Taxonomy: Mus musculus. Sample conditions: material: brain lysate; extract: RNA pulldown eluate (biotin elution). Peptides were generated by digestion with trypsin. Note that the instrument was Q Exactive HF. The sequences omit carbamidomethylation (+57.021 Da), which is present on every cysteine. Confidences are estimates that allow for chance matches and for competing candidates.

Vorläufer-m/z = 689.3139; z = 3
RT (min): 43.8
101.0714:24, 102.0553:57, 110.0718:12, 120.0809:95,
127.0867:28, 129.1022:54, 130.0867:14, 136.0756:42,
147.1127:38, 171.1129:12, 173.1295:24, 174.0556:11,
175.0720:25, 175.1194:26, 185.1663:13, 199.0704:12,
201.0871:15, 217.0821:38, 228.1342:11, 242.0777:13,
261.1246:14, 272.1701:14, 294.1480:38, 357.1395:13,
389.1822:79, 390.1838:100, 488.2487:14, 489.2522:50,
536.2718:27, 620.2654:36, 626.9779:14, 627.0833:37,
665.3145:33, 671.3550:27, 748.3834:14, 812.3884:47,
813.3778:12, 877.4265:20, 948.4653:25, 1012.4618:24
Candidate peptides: {"DSGPPPSTVSEAEFEEIM(ox)K": 0.90}
Elemental formula: C88H136N20O35S | Calculated mass: 2064.9198 Da | Intensity explained: 48% | Protein: Cleavage and polyadenylation specificity factor subunit 7 (Cpsf7, Q8BTV2) | Organism: Mus musculus | Neutral mass: 2064.920 Da
Fragment annotation: 120.08 immonium F; 102.06 immonium E; 129.10 y1-H2O; 812.39 y6; 147.11 y1; 294.15 y2; 620.27 b7-H2O; 665.31 y5; 536.27 y4; 175.07 a2; 948.47 y8-CH4SO; 1012.46 y8; 877.43 y7-CH4SO; 748.38 y6-CH4SO; 130.09 y1-NH3; 242.08 b3-H2O; 357.14 b4